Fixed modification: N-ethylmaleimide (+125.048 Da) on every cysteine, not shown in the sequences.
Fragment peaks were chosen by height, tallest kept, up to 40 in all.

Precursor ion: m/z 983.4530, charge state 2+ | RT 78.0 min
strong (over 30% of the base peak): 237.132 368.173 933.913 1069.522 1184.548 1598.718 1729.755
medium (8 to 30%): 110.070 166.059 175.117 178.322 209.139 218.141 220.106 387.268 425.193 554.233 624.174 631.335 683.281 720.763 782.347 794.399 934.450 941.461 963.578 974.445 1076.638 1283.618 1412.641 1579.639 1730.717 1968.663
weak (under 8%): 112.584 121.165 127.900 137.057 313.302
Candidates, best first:
1. VHMGEEVDQFYEDLVR: 99%
Modified residues: none
Calculated monoisotopic mass: 1964.8938 Da
Intensity explained: 78%
Cleavages seen: 13 of 15
Order taken from the database: E12-D13, L14-V15
Ion assignments: immonium H (110.070) | y1 (175.117) | a2 (209.139) | b2 (237.132) | b3 (368.173) | y3 (387.268) | b4 (425.193) | b5 (554.233) | y5 (631.335) | b6 (683.281) | b7 (782.347) | y6 (794.399) | y15++ (933.913) | y7 (941.461) | precursor-H2O++ (974.445) | y8 (1069.522) | y9 (1184.548) | y10 (1283.618) | y11 (1412.641) | b13 (1579.639) | y13 (1598.718) | y14 (1729.755)

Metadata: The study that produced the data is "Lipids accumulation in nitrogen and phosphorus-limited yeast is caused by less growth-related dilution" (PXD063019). Organisms in this study: Yarrowia lipolytica and Rhodotorula toruloides. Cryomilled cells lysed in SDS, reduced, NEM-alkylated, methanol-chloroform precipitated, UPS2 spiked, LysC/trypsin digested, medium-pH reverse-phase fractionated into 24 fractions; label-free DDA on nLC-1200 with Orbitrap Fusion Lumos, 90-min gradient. Sample conditions: strain: IFO0880; material: cells; method: label-free data-dependent acquisition, Orbitrap Fusion Lumos. Enzyme used for proteolysis: trypsin. Ion dissociation was performed by HCD.